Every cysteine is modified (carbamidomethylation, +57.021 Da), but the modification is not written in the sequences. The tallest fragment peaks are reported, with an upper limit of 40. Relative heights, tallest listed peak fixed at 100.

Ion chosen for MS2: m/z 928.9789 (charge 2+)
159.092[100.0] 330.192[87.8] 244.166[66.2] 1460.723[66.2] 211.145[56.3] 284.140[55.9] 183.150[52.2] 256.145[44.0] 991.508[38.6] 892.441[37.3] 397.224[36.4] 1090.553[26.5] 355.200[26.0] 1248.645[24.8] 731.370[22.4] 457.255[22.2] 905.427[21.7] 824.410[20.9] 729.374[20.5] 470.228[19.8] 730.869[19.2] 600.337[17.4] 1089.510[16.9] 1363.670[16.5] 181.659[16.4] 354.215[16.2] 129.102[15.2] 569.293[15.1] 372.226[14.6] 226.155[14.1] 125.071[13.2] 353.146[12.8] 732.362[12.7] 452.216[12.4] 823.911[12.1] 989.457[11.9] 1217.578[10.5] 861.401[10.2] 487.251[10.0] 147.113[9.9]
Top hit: LPWPDGTVVYELDQPK [confident]
Calculated mass: 1855.9356 Da | Precursor error: +4.1 ppm | Intensity explained: 75% | Bond coverage: 12 of 15 | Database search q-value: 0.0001 | Measured neutral mass: 1855.943 Da
Annotation:
159.092[100.0][W immonium] 330.192[87.8][?] 244.166[66.2][y2] 1460.723[66.2][y13] 211.145[56.3][b2] 284.140[55.9][PW internal] 183.150[52.2][a2] 256.145[44.0][PW-CO internal] 991.508[38.6][y8] 892.441[37.3][y7] 397.224[36.4][b3] 1090.553[26.5][?] 355.200[26.0][y3-NH3] 1248.645[24.8][y11] 731.370[22.4][y13++ isotope] 457.255[22.2][?] 905.427[21.7][?] 824.410[20.9][y14++ isotope] 729.374[20.5][y6] 470.228[19.8][y4-NH3] 730.869[19.2][y13++] 600.337[17.4][y5] 1089.510[16.9][?] 1363.670[16.5][y12] 181.659[16.4][?] 354.215[16.2][y3-H2O] 129.102[15.2][y1-H2O] 569.293[15.1][PDGTVV internal] 372.226[14.6][y3] 226.155[14.1][y2-H2O] 125.071[13.2][?] 353.146[12.8][?] 732.362[12.7][?] 452.216[12.4][?] 823.911[12.1][y14++] 989.457[11.9][?] 1217.578[10.5][?] 861.401[10.2][?] 487.251[10.0][y4] 147.113[9.9][y1]

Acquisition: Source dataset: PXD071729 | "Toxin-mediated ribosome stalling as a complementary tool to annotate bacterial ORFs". Species: Mycobacterium tuberculosis H37Rv. The enzyme used for digestion was trypsin. Acquisition instrument: Orbitrap Eclipse.